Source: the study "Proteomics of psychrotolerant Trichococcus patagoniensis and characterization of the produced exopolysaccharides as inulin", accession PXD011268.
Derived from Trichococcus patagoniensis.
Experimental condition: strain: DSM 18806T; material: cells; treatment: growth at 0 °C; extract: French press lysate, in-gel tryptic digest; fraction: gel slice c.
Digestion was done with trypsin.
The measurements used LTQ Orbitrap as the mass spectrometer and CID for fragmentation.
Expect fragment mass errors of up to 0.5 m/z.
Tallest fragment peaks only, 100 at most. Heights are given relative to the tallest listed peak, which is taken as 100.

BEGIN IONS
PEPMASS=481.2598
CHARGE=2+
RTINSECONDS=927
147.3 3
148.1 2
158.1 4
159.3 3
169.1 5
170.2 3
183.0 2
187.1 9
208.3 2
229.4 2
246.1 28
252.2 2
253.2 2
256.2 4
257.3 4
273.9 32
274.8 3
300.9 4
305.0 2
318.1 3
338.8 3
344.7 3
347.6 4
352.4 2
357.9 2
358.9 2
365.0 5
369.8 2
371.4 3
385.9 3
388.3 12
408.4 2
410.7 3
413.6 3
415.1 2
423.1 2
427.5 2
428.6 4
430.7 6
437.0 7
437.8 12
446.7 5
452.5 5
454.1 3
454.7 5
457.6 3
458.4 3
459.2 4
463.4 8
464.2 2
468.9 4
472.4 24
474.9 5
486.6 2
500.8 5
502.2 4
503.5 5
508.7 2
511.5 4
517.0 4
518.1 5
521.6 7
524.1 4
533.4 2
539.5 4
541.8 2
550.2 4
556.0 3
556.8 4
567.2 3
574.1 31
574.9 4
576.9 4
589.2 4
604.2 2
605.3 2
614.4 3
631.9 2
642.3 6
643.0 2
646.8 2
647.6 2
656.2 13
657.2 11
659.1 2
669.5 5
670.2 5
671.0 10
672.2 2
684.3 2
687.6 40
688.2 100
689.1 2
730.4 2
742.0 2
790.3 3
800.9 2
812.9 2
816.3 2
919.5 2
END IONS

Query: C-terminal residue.
Lysine [K].

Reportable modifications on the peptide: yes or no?
No.

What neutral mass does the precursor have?
By the relation M = (m/z − 1.00728) × 2, M is 960.505 Da.

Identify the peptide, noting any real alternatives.
SWNADIKK
Certainty: confident, 99%
Other candidates: none

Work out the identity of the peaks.
388.3 (y3), 688.2 (y6), 437.8 (y7++), 273.9 (b2), 459.2 (b4), 246.1 (a2), 574.1 (b5 or y5), 472.4 (parent-H2O++), 689.1 (y6 isotope)

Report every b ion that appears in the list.
b2 and b4.

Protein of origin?
Phospho-2-dehydro-3-deoxyheptonate aldolase (C8U37_11281, A0A2T5IJ43), residues 287 to 294.

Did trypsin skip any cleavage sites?
Number missed: 1, directly after K7.

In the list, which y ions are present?
y3, y6 and y7.